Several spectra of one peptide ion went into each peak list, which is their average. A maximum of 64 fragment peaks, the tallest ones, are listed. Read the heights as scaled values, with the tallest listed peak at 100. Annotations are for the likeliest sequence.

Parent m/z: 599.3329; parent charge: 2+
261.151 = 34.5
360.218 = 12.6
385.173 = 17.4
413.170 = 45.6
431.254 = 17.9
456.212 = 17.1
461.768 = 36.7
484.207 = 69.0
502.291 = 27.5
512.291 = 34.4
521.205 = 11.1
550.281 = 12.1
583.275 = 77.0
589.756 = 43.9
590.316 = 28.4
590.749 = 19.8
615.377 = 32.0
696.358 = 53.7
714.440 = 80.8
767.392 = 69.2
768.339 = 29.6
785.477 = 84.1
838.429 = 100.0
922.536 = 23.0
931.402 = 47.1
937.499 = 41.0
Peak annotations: 261.15 y2, 360.22 y3, 385.17 a4, 413.17 b4, 431.25 y4, 456.21 a5, 461.77 y9 2+, 484.21 b5, 502.29 y5, 512.29 y10 2+, 583.28 b6, 590.32 precursor-H2O 2+, 615.38 y6, 696.36 b7, 714.44 y7, 767.39 b8, 785.48 y8, 838.43 b9, 922.54 y9, 937.50 b10
Possible identities:
* SSTHAVLAAVNK (99%)
Elemental formula: C51H88N16O17; Monoisotopic mass: 1196.6513 Da; Share of listed intensity explained: 85%; Bond coverage: 9 of 11

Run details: Sample source (organism): Zea mays. For these spectra the fragmentation method was CID.